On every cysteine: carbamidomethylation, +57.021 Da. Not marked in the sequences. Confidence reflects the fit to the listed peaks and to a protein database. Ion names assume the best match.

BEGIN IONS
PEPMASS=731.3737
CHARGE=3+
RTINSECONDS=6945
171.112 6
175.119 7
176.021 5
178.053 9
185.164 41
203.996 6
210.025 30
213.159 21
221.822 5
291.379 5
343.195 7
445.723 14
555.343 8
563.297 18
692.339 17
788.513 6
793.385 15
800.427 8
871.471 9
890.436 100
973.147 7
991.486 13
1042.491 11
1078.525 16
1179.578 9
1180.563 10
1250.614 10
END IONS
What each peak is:
mz,ion
175.119,y1+
563.297,y5+
692.339,y6+
793.385,y7+
890.436,y8+
445.723,y8++
991.486,y9+
1078.525,y10+
1179.578,y11+
1250.614,y12+
213.159,b2+
555.343,b6+
800.427,b8+
871.471,b9+
185.164,a2+
343.195,int. GTAI
Peptide: IVGTAIMNAAATSTPTEGVMTR (prob. 99%)
Error: +0.7 ppm; Cleavages seen: 13 of 21; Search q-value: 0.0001; Observed mass: 2191.099 Da; Residues the ladder does not order: I1-V2, G3-I6, M7-N8, G18-T21

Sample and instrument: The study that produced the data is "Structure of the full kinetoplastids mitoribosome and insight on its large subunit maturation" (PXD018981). Species in the dataset: Leishmania tarentolae and Trypanosoma cruzi cruzi. Protease for the digest: trypsin. What were the spectra measured on? Q Exactive.